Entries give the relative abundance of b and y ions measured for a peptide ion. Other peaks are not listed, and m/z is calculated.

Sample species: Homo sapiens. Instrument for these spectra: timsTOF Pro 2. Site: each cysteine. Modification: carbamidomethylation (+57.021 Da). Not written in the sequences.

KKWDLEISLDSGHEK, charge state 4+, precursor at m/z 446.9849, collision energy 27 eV
257.1972|12 <b2>
276.1554|7 <y2>
279.1375|10 <y5^2+>
279.6554|3 <b4^2+>
336.1974|1 <b5^2+>
336.6510|6 <y6^2+>
393.1931|10 <y7^2+>
400.7187|10 <b6^2+>
413.2143|21 <y3>
436.7090|16 <y8^2+>
443.2765|11 <b3>
457.2607|4 <b7^2+>
470.2358|23 <y4>
493.2511|5 <y9^2+>
500.7767|6 <b8^2+>
557.2678|57 <y5>
557.3188|2 <b9^2+>
558.3035|24 <b4>
614.3144|3 <y11^2+>
614.8323|4 <b10^2+>
671.3875|12 <b5>
671.8279|2 <y12^2+>
672.2947|100 <y6>
755.3884|2 <b13^2+>
785.3788|21 <y7>
800.4301|23 <b6>
872.4108|49 <y8>
913.5142|9 <b7>
985.4949|3 <y9>
1000.5462|3 <b8>
1114.5375|1 <y10>

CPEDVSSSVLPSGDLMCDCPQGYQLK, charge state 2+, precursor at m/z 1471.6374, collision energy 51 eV
388.2554|100 <y3>
608.3402|83 <y5>
688.2607|59 <b6>
775.2927|48 <b7>
862.3247|32 <b8>
961.3931|54 <b9>
993.4822|56 <y8>
1074.4772|74 <b10>
1108.5092|65 <y9>
1171.5299|71 <b11>

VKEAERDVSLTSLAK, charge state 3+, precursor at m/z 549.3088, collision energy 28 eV
218.1499|2 <y2>
331.2340|21 <y3>
357.2133|6 <b3>
507.7644|27 <b9^2+>
519.3137|18 <y5>
545.3168|10 <y10^2+>
557.2930|7 <b5>
564.3064|13 <b10^2+>
609.8381|23 <y11^2+>
614.8303|17 <b11^2+>
632.3978|20 <y6>
645.3566|22 <y12^2+>
658.3463|23 <b12^2+>
709.8779|100 <y13^2+>
713.3940|11 <b6>
719.4298|13 <y7>
773.9254|46 <y14^2+>
818.4982|17 <y8>
927.4894|12 <b8>

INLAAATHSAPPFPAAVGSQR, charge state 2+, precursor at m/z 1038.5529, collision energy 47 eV
341.2183|31 <b3>
447.2310|58 <y4>
483.2926|49 <b5>
546.2994|51 <y5>
554.3297|30 <b6>
617.3365|40 <y6>
655.3774|44 <b7>
785.4265|35 <y8>
792.4363|32 <b8>
879.4683|24 <b9>
932.4948|53 <y9>
950.5054|100 <b10>
1029.5476|35 <y10>
1047.5582|6 <b11>
1126.6003|32 <y11>
1197.6375|15 <y12>
1284.6696|35 <y13>
1421.7284|36 <y14>